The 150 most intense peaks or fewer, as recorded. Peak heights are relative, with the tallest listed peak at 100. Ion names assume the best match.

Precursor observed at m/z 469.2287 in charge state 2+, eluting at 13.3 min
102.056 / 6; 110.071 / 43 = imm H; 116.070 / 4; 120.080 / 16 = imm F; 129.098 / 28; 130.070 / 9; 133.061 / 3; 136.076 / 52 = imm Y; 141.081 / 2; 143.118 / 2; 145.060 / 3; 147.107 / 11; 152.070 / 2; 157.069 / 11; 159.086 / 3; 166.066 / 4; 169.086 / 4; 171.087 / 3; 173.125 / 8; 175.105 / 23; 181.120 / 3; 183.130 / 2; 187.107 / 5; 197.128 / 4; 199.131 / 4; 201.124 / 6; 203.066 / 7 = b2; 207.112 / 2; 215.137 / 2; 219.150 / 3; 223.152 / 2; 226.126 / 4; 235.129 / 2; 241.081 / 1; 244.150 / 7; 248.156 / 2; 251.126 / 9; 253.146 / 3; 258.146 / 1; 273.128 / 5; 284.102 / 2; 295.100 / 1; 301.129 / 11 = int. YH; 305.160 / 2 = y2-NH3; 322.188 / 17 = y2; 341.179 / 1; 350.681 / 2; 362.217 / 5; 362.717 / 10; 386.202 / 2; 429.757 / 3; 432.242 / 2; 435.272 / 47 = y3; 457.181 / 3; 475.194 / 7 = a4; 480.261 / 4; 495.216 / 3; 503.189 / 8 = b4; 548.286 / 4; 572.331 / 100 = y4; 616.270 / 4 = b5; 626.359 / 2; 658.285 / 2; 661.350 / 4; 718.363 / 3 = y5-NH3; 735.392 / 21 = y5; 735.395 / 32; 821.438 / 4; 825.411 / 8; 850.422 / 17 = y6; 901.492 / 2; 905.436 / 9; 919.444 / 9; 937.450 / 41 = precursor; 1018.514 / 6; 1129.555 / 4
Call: SDYHLFR
Confidence: 0.99
Modified residues: none
Share of listed intensity explained: 55%
Cleavages seen: 5 of 6
Stretches of unproven order: F6-R7

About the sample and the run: Digested with trypsin.